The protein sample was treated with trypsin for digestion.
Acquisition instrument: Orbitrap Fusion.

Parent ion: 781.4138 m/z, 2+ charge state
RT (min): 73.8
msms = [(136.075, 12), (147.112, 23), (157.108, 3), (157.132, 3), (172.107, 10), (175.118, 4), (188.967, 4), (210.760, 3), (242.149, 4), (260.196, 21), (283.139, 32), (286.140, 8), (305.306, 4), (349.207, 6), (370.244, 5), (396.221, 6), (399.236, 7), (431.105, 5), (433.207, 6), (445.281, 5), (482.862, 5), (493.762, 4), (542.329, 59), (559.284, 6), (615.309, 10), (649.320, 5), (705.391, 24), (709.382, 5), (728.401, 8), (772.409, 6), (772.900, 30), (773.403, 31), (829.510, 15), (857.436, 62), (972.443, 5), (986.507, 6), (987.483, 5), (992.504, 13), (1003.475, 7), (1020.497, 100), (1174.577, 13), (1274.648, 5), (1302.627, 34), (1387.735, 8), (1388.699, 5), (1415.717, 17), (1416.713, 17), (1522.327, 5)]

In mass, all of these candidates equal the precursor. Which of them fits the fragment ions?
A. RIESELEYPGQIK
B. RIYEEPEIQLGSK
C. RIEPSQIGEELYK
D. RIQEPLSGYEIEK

RIESELEYPGQIK, labeled A.

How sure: 99%
Ion assignments: 136.08 [Y immonium] | 147.11 [y1] | 242.15 [QI internal] | 260.20 [y2] | 283.14 [PGQ internal] | 370.24 [y3-H2O] | 396.22 [PGQI internal] | 399.24 [b3] | 445.28 [y4] | 542.33 [y5] | 559.28 [b9 2+] | 615.31 [b5] | 705.39 [y6] | 728.40 [b6] | 772.41 [parent-H2O 2+] | 772.90 [parent-NH3 2+] | 773.40 [parent-NH3 2+ isotope] | 857.44 [b7] | 992.50 [a8] | 1003.48 [b8-NH3] | 1020.50 [b8] | 1174.58 [b10] | 1274.65 [y11-H2O] | 1302.63 [b11] | 1387.74 [y12-H2O] | 1388.70 [y12-NH3] | 1415.72 [b12] | 1416.71 [b12 isotope]